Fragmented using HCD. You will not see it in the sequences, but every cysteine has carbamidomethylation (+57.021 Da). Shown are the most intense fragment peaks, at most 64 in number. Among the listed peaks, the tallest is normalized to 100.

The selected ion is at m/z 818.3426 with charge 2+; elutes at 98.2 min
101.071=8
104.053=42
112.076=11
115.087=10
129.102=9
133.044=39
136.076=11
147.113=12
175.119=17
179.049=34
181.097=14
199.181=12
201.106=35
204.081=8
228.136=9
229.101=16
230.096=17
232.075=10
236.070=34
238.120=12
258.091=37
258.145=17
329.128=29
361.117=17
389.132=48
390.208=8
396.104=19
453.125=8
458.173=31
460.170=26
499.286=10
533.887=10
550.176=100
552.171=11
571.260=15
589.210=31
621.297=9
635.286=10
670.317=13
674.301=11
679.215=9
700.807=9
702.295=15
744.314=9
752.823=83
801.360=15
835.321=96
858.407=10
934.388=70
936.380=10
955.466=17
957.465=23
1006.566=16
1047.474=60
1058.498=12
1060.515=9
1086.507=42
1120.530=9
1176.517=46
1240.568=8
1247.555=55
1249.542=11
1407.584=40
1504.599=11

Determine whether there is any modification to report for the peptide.
No, none to report.

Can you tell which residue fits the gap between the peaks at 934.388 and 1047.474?
Here the gap is 113.086, a match for leucine or isoleucine (L/I) with its residue mass of 113.084.

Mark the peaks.
179.049 [y1 +C]; 236.070 [y2 +G]; 396.104 [y3 +C]; 453.125 [y4 +G]; 550.176 [y5 +P]; 679.215 [y6 +E]; 835.321 [y7 +R]; 934.388 [y8 +V]; 1047.474 [y9 +L]; 1176.517 [y10 +E]; 1247.555 [y11 +A]; 1407.584 [y12 +C]; 752.823 [y13^2+ +P]; 229.101 [b2 +MP]; 389.132 [b3 +C]; 460.170 [b4 +A]; 589.210 [b5 +E]; 702.295 [b6 +L]; 801.360 [b7 +V]; 957.465 [b8 +R]; 1086.507 [b9 +E]; 700.807 [b12^2+ +PGC]; 744.314 [y13-17^2+]; 201.106 [a2]; 674.301 [a6]; 204.081 [internal-CA-28]; 230.096 [internal-PC-28]; 232.075 [internal-CA]; 258.091 [internal-PC]; 329.128 [internal-PCA]; 361.117 [internal-CAE]; 458.173 [internal-PCAE]; 571.260 [internal-PCAEL]; 104.053 [immonium M]; 133.044 [immonium C(cam)]

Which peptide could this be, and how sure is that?
MPCAELVREPGCGC
Conf.: confident, 99%